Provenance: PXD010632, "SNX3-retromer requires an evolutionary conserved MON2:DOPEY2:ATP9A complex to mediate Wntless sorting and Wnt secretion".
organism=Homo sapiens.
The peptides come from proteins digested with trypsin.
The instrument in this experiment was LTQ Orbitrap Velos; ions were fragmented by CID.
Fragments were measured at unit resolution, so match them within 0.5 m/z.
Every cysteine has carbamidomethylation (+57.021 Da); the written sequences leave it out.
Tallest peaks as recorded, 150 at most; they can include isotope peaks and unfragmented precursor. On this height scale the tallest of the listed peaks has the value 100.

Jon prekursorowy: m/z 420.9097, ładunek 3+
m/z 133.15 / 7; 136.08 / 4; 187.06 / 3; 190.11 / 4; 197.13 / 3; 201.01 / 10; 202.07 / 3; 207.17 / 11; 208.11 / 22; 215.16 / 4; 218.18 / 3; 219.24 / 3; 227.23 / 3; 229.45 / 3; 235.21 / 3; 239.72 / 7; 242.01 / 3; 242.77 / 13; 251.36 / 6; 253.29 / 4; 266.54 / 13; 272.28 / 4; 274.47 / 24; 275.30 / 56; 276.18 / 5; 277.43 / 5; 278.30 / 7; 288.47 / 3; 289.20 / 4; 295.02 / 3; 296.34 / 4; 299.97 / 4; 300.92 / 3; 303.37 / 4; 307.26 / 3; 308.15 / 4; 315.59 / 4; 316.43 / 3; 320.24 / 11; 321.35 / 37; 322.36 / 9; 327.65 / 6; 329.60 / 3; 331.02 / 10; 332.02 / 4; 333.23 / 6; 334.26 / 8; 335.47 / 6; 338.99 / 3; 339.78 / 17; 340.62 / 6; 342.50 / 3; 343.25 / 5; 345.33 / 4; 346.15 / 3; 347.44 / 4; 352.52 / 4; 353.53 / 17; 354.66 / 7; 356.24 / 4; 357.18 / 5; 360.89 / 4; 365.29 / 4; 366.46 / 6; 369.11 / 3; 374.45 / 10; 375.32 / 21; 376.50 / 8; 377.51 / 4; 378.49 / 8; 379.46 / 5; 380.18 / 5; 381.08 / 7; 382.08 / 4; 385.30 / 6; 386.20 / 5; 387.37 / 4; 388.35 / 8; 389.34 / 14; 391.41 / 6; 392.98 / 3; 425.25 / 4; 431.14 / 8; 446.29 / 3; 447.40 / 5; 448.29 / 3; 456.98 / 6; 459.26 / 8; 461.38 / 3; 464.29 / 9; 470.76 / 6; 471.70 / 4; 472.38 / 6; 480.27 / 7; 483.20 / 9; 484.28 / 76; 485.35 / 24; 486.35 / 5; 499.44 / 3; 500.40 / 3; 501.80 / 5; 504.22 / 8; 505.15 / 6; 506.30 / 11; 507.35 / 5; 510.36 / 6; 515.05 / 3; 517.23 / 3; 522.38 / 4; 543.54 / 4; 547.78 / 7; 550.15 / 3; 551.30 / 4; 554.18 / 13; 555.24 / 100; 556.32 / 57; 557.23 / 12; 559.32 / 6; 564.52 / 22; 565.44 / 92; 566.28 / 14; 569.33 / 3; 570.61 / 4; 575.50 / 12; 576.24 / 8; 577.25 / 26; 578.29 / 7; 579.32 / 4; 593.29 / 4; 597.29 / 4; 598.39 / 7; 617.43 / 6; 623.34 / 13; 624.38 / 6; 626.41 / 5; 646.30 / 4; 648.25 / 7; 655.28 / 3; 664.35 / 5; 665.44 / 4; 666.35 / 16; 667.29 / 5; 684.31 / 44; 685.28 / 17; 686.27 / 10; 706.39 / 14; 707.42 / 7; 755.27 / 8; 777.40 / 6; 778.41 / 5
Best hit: MK(+4.03)EIAEAYLGK(+4.03) (confidence 0.99)
Chemical formula: C56H85[2H]8N13O17S
Calculated monoisotopic mass: 1259.7035 Da
Error: +3.0 ppm
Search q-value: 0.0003
Protein: Heat shock cognate 71 kDa protein (HSPA8, P11142)
Protein positions: 127-137
Organism: Homo sapiens
Order not shown by the fragments: K2-I4, G10-K11
Fragment assignments: y2+ at 208.11 | y3+ at 321.35 | y4+ at 484.28 | y4++ at 242.77 | y5+ at 555.24 | y6+ at 684.31 | y10++ at 565.44 | b4+ at 506.30 | b5+ at 577.25 | b6+ at 706.39 | b6++ at 353.53 | b7+ at 777.40 | b7++ at 389.34 | y6-H2O+ at 666.35 | imm. Y at 136.08 | y4+ isotope at 485.35 | b4+ isotope at 507.35 | b5+ isotope at 578.29 | y6+ isotope at 685.28 | b6+ isotope at 707.42